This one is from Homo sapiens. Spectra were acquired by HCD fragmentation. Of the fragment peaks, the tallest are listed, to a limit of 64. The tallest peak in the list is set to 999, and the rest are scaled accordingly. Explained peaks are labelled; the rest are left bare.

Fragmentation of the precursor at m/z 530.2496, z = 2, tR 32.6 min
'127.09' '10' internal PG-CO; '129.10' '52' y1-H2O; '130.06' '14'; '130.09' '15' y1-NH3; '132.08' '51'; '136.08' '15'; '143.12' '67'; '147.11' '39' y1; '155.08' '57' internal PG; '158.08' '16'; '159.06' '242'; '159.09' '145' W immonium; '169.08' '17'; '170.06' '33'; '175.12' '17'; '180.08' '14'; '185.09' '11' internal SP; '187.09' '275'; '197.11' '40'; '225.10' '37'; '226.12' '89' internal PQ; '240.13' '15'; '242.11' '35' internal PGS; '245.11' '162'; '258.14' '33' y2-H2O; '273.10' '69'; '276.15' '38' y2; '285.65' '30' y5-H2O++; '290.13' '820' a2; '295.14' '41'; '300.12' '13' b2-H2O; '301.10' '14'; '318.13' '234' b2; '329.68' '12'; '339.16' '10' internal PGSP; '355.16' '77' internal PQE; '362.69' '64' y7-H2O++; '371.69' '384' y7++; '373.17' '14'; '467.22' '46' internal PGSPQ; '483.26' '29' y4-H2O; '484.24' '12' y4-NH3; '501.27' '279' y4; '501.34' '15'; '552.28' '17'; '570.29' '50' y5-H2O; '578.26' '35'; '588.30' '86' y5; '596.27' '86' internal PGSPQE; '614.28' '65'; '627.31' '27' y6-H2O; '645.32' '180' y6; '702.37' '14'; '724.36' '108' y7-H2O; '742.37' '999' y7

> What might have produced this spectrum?
- MWPGSPQEK: 0.98